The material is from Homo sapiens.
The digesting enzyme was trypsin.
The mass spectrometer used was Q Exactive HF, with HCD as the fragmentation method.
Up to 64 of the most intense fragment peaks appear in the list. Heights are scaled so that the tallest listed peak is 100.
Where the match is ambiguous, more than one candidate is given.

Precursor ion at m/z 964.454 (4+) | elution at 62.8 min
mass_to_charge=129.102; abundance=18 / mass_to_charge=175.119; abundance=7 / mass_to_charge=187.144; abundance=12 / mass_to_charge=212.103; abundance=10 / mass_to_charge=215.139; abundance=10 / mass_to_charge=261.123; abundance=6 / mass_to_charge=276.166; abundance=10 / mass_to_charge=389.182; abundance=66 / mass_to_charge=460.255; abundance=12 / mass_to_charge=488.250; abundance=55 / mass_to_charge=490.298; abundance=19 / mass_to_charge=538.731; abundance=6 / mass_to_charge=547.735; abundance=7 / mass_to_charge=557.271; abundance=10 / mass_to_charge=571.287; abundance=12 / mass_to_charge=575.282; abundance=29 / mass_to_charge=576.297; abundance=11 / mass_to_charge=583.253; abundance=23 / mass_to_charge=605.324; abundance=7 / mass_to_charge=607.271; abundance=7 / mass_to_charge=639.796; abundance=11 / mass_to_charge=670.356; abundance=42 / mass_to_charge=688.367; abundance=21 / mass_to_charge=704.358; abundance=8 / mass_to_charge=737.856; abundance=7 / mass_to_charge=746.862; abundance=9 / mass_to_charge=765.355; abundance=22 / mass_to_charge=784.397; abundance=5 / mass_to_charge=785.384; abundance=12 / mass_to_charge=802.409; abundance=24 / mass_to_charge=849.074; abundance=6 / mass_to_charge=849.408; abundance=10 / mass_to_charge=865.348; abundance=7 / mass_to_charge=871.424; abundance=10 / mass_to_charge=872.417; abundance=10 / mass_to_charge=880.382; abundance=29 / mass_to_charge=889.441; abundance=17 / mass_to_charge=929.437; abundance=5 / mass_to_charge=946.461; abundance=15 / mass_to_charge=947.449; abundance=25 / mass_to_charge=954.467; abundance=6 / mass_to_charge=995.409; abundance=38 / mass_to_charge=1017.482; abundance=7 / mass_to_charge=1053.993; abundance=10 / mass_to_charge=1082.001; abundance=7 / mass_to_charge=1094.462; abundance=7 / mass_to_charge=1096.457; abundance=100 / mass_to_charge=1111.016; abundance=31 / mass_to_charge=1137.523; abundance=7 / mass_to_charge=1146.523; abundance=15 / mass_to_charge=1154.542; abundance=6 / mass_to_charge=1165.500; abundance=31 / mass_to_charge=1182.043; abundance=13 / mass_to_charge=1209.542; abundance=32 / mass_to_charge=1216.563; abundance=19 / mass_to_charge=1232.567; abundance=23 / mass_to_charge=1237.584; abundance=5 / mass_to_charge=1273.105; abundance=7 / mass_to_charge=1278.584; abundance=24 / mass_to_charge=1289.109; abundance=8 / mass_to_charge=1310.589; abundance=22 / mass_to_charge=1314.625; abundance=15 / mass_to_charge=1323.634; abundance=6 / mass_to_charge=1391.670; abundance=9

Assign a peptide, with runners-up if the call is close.
KTDFDEETQALLTAEEERNPNLTITDDC[Carbamidomethyl]DTITR (near certain)

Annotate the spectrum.
y1 (175.119), internal-LT-CO (187.144), internal-NP (212.103), internal-LT (215.139), y2 (276.166), y4 (490.298), b9-H2O(2+) (538.731), b9(2+) (547.735), b10(2+) (583.253), y5 (605.324), b5 (607.271), b11(2+) (639.796), b13-H2O(2+) (737.856), b13(2+) (746.862), y6 (765.355), b22(3+) (849.074), b22(3+) iso1 (849.408), b7 (865.348), y7 (880.382), y8 (995.409), y17(2+) (1017.482), b18(2+) (1053.993), y18(2+) (1082.001), b9 (1094.462), y9 (1096.457), b19(2+) (1111.016), y19-H2O(2+) (1137.523), y19(2+) (1146.523), b10 (1165.500), y20(2+) (1182.043), y10 (1209.542), b21(2+) (1216.563), y21(2+) (1232.567), b22(2+) (1273.105), b11 (1278.584), y22(2+) (1289.109), y11 (1310.589), b23-H2O(2+) (1314.625), b23(2+) (1323.634), b12 (1391.670)

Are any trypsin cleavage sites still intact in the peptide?
The missed-cleavage count is 2, with no cut after K1 and R18.